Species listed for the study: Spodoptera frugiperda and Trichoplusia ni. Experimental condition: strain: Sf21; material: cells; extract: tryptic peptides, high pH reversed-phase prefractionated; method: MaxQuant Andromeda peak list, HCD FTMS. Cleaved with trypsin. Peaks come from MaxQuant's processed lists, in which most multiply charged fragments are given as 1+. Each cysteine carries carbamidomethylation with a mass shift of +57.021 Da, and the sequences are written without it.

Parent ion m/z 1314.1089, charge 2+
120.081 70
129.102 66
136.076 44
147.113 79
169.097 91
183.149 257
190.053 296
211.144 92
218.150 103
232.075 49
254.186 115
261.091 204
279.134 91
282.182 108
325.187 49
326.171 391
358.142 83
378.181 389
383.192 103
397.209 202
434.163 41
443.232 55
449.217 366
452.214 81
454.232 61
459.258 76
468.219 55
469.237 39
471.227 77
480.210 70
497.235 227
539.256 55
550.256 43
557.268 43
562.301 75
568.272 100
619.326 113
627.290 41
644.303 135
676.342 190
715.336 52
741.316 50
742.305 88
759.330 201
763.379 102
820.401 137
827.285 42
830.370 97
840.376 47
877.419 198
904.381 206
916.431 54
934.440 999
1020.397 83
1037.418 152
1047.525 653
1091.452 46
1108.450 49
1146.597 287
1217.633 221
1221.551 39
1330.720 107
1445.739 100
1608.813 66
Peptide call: [Acetyl]-M[Oxidation]APIDGNFDYDLAVIGGGSGGLACAK (0.99)
Modified residues: acetylation on the N-terminus and oxidation on M1 | Molecular formula: C113H175N29O39S2 | Calculated monoisotopic mass: 2626.2043 Da | Mass error: -0.4 ppm | Explained intensity: 79% | Bond coverage: 22 of 25 | Neutral mass: 2626.203 Da | Residues whose order the peaks leave open: D5-F8
Ion assignments: 934.440 [y11], 1047.525 [y12], 326.171 [int. PID], 378.181 [y3], 449.217 [y4], 190.053 [b1], 1146.597 [y13], 183.149 [int. PI-CO], 497.235 [int. PIDGN], 1217.633 [y14], 904.381 [b8], 261.091 [b2], 397.209 [int. APID], 877.419 [y10], 676.342 [y7], 820.401 [y9], 644.303 [int. PIDGNF], 619.326 [y6], 282.182 [int. API], 1330.720 [y15], 218.150 [y2], 383.192 [int. PIDG], 763.379 [y8], 1445.739 [y16], 211.144 [int. PI], 169.097 [int. AP], 358.142 [b3], 147.113 [y1], 471.227 [b4], 562.301 [y5], 120.081 [immonium F], 129.102 [y1-H2O], 1608.813 [y17], 443.232 [a4], 916.431 [y11-H2O], 232.075 [int. AC], 136.076 [immonium Y], 434.163 [int. DGNF]